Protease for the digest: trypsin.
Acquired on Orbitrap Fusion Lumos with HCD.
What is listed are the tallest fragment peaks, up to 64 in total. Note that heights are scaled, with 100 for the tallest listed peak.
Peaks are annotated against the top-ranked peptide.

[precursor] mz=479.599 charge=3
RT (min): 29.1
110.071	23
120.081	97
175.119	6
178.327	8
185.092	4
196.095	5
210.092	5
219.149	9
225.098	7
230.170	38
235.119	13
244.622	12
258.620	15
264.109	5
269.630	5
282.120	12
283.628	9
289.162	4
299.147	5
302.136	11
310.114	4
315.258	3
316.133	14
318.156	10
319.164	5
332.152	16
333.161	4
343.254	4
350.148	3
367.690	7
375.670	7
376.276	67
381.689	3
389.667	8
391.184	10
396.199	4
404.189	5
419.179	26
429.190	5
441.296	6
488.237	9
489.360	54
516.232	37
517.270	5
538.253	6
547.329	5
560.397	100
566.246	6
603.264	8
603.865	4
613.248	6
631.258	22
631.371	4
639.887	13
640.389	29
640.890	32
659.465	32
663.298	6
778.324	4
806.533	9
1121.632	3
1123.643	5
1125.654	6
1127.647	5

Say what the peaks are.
{"376.276": "y1", "489.360": "y2", "560.397": "y3", "659.465": "y4", "806.533": "y5", "350.148": "b3", "631.258": "b6", "316.133": "b6^2", "778.324": "b7", "389.667": "b7^2", "613.248": "b6-H2O", "185.092": "a2", "603.264": "a6", "225.098": "internal HS", "235.119": "internal PH", "264.109": "internal HSG-H2O", "282.120": "internal HSG", "419.179": "internal HSGH", "429.190": "internal SGHF", "516.232": "internal PHSGH", "663.298": "internal PHSGHF", "110.071": "Imm-H", "120.081": "Imm-F", "230.170": "intact tag"}

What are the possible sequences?
DPHSGHFVALK(+229.16) (confidence 99%)

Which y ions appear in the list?
y1, y2, y3, y4 and y5.

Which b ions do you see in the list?
b3, b6 and b7.